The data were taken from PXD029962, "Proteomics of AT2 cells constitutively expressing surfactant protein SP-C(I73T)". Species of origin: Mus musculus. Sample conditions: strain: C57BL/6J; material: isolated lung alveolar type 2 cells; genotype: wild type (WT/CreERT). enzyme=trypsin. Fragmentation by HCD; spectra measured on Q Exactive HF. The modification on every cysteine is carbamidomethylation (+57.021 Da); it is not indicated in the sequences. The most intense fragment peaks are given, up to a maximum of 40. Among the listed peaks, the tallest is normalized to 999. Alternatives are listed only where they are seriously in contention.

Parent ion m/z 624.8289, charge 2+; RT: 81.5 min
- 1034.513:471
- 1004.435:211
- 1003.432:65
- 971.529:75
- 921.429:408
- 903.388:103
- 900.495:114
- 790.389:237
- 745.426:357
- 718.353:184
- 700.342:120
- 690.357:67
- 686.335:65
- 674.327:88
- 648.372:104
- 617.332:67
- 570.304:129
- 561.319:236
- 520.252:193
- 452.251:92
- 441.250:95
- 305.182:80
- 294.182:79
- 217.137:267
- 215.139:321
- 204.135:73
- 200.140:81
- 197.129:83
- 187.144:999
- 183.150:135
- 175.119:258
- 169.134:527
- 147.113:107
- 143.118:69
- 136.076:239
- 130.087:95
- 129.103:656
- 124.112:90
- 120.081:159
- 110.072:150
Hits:
1) TIIMNDCIIR (99%)
Matched intensity: 39%
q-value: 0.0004
Protein: Dynactin subunit 5 (Dctn5, Q9QZB9)
Location: 40-49
Precursor neutral mass: 1247.643 Da
Stretches of unproven order: T1-I2, N5-D6, C7-I9
Explained peaks: 175.119 [y1], 187.144 [a2], 197.129 [b2-H2O], 215.139 [b2], 441.250 [b4-H2O], 561.319 [y4], 790.389 [y6], 921.429 [y7], 1034.513 [y8]